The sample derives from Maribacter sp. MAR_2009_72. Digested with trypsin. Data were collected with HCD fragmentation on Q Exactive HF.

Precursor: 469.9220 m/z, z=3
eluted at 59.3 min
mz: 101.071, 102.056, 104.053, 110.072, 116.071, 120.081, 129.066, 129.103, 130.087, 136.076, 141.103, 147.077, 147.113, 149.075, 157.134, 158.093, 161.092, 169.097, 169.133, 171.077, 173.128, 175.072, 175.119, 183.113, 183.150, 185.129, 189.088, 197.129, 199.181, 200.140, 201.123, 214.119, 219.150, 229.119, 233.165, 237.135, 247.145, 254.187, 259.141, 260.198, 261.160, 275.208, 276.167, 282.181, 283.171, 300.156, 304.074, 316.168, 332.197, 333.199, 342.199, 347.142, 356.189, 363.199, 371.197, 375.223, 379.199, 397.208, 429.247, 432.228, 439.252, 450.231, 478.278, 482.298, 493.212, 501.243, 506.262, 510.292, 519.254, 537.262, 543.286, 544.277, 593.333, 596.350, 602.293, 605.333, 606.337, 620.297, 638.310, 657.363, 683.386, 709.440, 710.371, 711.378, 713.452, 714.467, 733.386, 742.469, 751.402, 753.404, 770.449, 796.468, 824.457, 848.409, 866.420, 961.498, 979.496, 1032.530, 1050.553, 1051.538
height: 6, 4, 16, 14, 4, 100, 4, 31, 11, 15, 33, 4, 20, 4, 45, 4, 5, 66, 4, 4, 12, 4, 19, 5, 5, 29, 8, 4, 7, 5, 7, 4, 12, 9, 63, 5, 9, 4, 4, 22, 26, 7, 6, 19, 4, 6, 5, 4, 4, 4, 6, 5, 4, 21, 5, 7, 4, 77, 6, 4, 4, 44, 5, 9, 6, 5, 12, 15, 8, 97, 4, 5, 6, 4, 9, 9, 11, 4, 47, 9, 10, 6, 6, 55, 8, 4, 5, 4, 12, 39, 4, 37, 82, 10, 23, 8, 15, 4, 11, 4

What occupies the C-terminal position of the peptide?
R, arginine.

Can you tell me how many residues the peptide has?
It contains 13 residues.

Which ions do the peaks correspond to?
- imm. F, 120.081
- y1-NH3+, 158.093
- y1+, 175.119
- a2+, 233.165
- y2-NH3+, 259.141
- b2+, 261.160
- y2+, 276.167
- internal PAI, 282.181
- internal AID, 300.156
- internal FPA, 316.168
- y3+, 363.199
- internal PAID, 397.208
- b4+, 429.247
- y12+++, 432.228
- y4+, 450.231
- internal PAIDL, 510.292
- y5-H2O+, 519.254
- y5+, 537.262
- y6-H2O+, 620.297
- y6+, 638.310
- b6+, 657.363
- y7-H2O+, 733.386
- y7+, 751.402
- b7+, 770.449
- y8-H2O+, 848.409
- y8+, 866.420
- y9-H2O+, 961.498
- y9+, 979.496
- y10-H2O+, 1032.530
- y10+, 1050.553

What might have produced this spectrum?
- IFPAIDLTSSSTR [very strong, 99%]
Probable second peptide in the scan: LAFVMDLK, 2+, precursor 468.76. Ions: y1+ 147.113, b2+ 185.129, y2+ 260.198, b3+ 332.197, y3+ 375.223, y4+ 506.262, y5+ 605.333